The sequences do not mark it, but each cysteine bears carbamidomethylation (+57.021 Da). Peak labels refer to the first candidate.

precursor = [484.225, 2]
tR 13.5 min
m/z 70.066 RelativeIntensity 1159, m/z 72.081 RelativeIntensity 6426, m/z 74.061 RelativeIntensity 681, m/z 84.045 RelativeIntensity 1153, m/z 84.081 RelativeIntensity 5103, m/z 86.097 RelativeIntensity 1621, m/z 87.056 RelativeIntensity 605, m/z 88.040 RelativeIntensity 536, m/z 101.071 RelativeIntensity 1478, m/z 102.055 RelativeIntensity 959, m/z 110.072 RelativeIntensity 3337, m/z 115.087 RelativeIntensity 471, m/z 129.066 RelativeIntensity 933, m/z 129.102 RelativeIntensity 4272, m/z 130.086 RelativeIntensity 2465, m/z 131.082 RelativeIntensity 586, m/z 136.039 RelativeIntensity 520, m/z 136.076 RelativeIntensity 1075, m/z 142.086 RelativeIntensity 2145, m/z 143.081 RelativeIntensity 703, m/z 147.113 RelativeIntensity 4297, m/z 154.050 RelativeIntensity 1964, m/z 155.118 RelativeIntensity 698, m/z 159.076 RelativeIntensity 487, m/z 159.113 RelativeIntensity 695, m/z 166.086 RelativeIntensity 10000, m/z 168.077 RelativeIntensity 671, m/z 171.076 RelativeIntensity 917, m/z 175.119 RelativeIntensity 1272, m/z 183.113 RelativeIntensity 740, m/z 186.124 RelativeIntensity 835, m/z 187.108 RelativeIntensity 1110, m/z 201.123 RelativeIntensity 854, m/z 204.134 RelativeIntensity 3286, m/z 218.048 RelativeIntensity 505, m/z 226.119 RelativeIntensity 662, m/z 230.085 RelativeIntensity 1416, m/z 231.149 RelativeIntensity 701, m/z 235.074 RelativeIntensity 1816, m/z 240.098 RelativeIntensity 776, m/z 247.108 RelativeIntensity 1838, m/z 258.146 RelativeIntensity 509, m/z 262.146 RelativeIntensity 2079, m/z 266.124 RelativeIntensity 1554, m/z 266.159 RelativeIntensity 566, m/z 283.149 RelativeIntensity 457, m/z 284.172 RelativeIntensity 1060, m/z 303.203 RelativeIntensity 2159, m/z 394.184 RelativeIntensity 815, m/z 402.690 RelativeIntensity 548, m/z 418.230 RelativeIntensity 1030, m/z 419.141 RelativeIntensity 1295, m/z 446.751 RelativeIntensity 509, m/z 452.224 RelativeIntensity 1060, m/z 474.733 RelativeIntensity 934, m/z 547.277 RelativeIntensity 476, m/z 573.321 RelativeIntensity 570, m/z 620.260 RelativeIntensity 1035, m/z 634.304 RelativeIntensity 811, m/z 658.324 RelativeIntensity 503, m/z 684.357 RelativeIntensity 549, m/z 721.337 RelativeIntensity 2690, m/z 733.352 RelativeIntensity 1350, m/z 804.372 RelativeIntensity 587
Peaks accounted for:
147.113	y1 +K
204.134	y2 +G
303.203	y3 +V
418.230	y4 +D
547.277	y5 +E
634.304	y6 +S
721.337	y7 +S
247.108	b2 +VM[Oxidation]
129.102	y1-H2O
130.086	y1-NH3
186.124	y2-H2O
187.108	y2-NH3
804.372	y8-CH4SO
183.113	b2-CH4SO
452.224	parent-CH4SO++
419.141	int SSED
72.081	immonium V
84.045	immonium E-H2O
84.081	immonium K-NH3
88.040	immonium D
102.055	immonium E
Best match: VM[Oxidation]SSEDVGK
Est. probability: 0.99
Mods: oxidation on M2 | Molecular formula: C38H66N10O17S | Theoretical neutral mass: 966.4328 Da | Intensity explained: 45% | Cleavages seen: 7 of 8 | Protein's organism: Caenorhabditis elegans | Observed mass: 966.435 Da

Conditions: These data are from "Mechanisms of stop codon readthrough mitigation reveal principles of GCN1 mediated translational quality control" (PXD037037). Species listed for the study: Caenorhabditis elegans and Homo sapiens. Digestion protease: trypsin. Which instrument and fragmentation? Q Exactive HF and HCD.